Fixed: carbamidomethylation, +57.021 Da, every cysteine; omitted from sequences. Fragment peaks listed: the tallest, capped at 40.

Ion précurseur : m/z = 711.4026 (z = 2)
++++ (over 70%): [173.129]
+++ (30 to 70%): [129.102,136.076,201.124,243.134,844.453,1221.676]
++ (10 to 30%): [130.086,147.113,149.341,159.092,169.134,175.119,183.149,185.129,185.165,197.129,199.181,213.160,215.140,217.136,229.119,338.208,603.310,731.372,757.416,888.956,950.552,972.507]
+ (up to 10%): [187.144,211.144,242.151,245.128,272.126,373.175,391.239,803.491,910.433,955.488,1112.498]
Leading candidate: TVGDVFDLLTTLK [strong]
Mass error: +6.5 ppm; Bonds covered: 5 of 12; Neutral mass: 1420.791 Da
Interpreted peaks: y1-H2O at 129.10, y1-NH3 at 130.09, y1 at 147.11, a2 at 173.13, b2 at 201.12, internal VGD at 272.13, b4 at 373.18, y7 at 803.49, y8 at 950.55, y11 at 1221.68

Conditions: Sample conditions: organism: Colpophyllia natans; material: coral nubbin (tissue with skeleton). The peptides result from digestion with trypsin. The mass spectrometer was Orbitrap Fusion Lumos.